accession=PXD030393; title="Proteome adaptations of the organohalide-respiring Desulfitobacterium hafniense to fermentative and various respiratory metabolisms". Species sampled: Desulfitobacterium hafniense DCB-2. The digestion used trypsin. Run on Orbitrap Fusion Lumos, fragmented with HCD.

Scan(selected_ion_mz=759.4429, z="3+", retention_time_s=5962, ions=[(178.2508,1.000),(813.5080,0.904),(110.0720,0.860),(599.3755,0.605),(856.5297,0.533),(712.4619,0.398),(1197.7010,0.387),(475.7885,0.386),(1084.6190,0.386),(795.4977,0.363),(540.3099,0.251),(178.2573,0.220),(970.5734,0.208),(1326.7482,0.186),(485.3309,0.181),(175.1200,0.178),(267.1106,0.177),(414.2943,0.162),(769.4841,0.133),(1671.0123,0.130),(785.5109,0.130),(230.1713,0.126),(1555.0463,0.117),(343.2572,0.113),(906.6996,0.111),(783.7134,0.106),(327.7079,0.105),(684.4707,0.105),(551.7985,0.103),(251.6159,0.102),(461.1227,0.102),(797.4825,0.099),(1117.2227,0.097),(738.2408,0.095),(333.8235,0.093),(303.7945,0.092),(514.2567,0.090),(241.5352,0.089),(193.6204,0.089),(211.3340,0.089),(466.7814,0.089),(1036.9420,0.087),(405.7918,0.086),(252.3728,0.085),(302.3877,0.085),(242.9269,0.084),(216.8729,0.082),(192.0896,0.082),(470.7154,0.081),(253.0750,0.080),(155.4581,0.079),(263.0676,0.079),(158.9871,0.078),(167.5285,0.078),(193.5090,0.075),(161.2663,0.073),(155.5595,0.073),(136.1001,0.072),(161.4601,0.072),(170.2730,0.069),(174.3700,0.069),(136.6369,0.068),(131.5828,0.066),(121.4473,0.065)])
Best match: (+229.16)-LAANLTHEINNPTGIILSR (prob. 0.99)
Modified residues: a TMT 6/10/11-plex tag on the N-terminus | Mass error: +9.5 ppm | Matched intensity: 57% | Bond coverage: 12 of 18 | Species: Desulfitobacterium hafniense | Precursor neutral mass: 2275.307 Da
Assignments:
immonium H 110.0720
y1 175.1200
whole tag 230.1713
int(HE) 267.1106
b1 343.2572
b2 414.2943
b7-18^2 466.7814
b7^2 475.7885
b3 485.3309
b8^2 540.3099
b4 599.3755
b5 712.4619
a6 785.5109
b6-18 795.4977
b6 813.5080
y8 856.5297
y9 970.5734
y10 1084.6190
y11 1197.7010
y12 1326.7482